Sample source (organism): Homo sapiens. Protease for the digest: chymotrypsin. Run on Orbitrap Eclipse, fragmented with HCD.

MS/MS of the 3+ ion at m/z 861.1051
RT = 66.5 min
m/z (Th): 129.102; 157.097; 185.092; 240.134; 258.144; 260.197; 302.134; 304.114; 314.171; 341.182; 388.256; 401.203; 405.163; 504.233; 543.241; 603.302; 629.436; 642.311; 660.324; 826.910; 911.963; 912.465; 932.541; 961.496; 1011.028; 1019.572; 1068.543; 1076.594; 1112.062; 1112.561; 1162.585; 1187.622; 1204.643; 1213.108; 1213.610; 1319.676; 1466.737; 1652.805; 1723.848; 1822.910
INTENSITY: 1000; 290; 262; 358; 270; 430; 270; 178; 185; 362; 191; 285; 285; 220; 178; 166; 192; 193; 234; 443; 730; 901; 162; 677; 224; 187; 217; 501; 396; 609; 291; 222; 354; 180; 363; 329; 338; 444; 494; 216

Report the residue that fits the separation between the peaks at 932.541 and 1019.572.
The difference is 87.031, which corresponds to serine (S), residue mass 87.032.

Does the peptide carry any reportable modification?
No.

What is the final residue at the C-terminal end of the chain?
L/I (leucine or isoleucine).

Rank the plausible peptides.
GVTTSDVVVAGEFDQGSSSEKIQKL 99%

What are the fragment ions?
mz,ion
260.197,y2
388.256,y3
629.436,y5
932.541,y8
1019.572,y9
1076.594,y10
1204.643,y11
1319.676,y12
1466.737,y13
1652.805,y15
826.910,y15^2+
1723.848,y16
1822.910,y17
911.963,y17^2+
961.496,y18^2+
1011.028,y19^2+
1068.543,y20^2+
1112.062,y21^2+
1162.585,y22^2+
1213.108,y23^2+
157.097,b2
258.144,b3
660.324,b7
1187.622,y11-NH3
240.134,b3-H2O
341.182,b4-H2O
543.241,b6-H2O
642.311,b7-H2O
129.102,a2
302.134,int. SDV
304.114,int. TSD
314.171,int. DVV
401.203,int. SDVV
405.163,int. TTSD
912.465,y17^2+ M+1
1112.561,y21^2+ M+1
1213.610,y23^2+ M+1

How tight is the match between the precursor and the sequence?
By calculation the m/z is 861.1046, which means an error of +0.6 ppm.

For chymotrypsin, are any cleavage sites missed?
1 missed: after F13.

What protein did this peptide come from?
Chymotrypsinogen A (P00766, Bos taurus), residues 59 to 83.

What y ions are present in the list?
y2, y3, y5, y8, y9, y10, y11, y12, y13, y15, y16, y17, y18, y19, y20, y21, y22 and y23.